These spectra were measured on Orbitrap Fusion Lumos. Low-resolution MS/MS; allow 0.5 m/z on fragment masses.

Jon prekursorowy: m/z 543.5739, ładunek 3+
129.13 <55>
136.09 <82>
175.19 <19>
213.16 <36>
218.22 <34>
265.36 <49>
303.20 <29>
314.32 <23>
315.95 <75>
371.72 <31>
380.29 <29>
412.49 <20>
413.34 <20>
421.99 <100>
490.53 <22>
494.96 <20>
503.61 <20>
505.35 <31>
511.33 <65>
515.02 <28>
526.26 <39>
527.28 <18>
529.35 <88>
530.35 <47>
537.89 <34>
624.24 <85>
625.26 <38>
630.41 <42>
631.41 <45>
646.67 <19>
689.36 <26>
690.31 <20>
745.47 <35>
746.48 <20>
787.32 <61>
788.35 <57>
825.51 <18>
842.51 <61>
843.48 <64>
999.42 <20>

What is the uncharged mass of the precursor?
The expression (m/z − 1.00728) × 3 evaluates to 1627.700 Da.

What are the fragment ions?
175.19 -> y1, 303.20 -> y2, 529.35 -> y4, 265.36 -> y4++, 630.41 -> y5, 315.95 -> y5++, 745.47 -> y6, 842.51 -> y7, 421.99 -> y7++, 503.61 -> y8++, 624.24 -> b5, 787.32 -> b6, 999.42 -> b8, 825.51 -> y7-NH3, 526.26 -> b5-H3PO4, 689.36 -> b6-H3PO4, 511.33 -> precursor-H3PO4+++, 537.89 -> precursor-H2O+++, 136.09 -> immonium Y, 527.28 -> b5-H3PO4 isotope, 625.26 -> b5 isotope, 746.48 -> y6 isotope

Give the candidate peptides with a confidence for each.
GRS[+79.9663]QDYPDTPEKR
Confidence: 99%
Other candidates: none close